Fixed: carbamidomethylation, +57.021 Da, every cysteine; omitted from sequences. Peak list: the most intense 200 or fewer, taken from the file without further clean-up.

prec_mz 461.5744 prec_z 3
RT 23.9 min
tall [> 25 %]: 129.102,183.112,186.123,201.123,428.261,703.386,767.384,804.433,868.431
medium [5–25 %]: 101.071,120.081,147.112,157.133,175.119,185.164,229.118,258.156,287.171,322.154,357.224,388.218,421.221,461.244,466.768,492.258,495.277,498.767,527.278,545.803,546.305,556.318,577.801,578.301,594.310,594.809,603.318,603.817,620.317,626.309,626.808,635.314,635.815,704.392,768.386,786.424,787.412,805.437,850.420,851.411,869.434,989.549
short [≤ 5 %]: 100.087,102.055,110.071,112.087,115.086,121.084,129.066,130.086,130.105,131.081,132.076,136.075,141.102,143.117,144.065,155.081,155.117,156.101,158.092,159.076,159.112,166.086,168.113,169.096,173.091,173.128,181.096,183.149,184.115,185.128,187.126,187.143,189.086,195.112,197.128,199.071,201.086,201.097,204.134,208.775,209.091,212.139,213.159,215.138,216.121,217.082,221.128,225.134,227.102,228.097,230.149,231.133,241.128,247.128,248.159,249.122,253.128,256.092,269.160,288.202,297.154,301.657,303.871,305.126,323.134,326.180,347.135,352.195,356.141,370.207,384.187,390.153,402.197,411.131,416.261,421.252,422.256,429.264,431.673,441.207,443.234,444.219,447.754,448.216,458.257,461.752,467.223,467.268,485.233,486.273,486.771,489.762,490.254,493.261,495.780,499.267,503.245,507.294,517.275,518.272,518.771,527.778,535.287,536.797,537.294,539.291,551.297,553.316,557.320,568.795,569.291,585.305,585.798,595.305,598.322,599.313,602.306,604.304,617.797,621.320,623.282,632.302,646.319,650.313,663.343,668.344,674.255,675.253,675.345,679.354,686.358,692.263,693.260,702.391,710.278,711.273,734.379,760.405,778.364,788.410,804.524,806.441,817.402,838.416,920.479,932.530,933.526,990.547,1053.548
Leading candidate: LDTGKTFQAVM(+15.99)R - 99%
PTMs: oxidation on M11
Calculated monoisotopic mass: 1381.7024 Da
Error: -0.7 ppm
Cleavages seen: 11 of 11
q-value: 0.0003
Protein's organism: Homo sapiens
Precursor neutral mass: 1381.701 Da
Order not shown by the fragments: none
Interpreted peaks: 175.119 = y1 +R; 322.154 = y2 +M(+15.99); 421.221 = y3 +V; 492.258 = y4 +A; 620.317 = y5 +Q; 767.384 = y6 +F; 868.431 = y7 +T; 498.767 = y8^2+ +K; 1053.548 = y9 +G; 527.278 = y9^2+; 577.801 = y10^2+ +T; 635.314 = y11^2+ +D; 229.118 = b2 +LD; 158.092 = y1-NH3; 258.156 = y2-CH4SO; 305.126 = y2-NH3; 357.224 = y3-CH4SO; 428.261 = y4-CH4SO; 556.318 = y5-CH4SO; 703.386 = y6-CH4SO; 804.433 = y7-CH4SO; 850.420 = y7-H2O; 851.411 = y7-NH3; 932.530 = y8-CH4SO; 466.768 = y8-CH4SO^2+; 489.762 = y8-H2O^2+; 490.254 = y8-NH3^2+; 989.549 = y9-CH4SO; 495.277 = y9-CH4SO^2+; 518.272 = y9-H2O^2+; 545.803 = y10-CH4SO^2+; 568.795 = y10-H2O^2+; 603.318 = y11-CH4SO^2+; 626.309 = y11-H2O^2+; 598.322 = b6-H2O; 201.123 = a2; 269.160 = int(TGK-H2O); 287.171 = int(TGK); 388.218 = int(TGKT); 402.197 = int(DTGK); 448.216 = int(TFQA); 101.071 = immonium Q; 112.087 = immonium R-NH3; 120.081 = immonium F; 121.084 = immonium F isotope; 429.264 = y4-CH4SO isotope; 467.268 = y8-CH4SO^2+ isotope; 493.261 = y4 isotope; 495.780 = y9-CH4SO^2+ isotope; 499.267 = y8^2+ isotope; 518.771 = y9-H2O^2+ isotope; 527.778 = y9^2+ isotope; 546.305 = y10-CH4SO^2+ isotope; 557.320 = y5-CH4SO isotope; 578.301 = y10^2+ isotope; 603.817 = y11-CH4SO^2+ isotope; 621.320 = y5 isotope; 626.808 = y11-H2O^2+ isotope; 635.815 = y11^2+ isotope; 704.392 = y6-CH4SO isotope; 768.386 = y6 isotope; 805.437 = y7-CH4SO isotope; 806.441 = y7-CH4SO 2nd isotope; 869.434 = y7 isotope; 933.526 = y8-CH4SO isotope; 990.547 = y9-CH4SO isotope

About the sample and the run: The sample was sourced from Homo sapiens. Experimental condition: material: right atrium biopsy; clinical group: mitral valve regurgitation; fraction: 12. Cleaved with trypsin. Instrument: Q Exactive; fragmentation: HCD.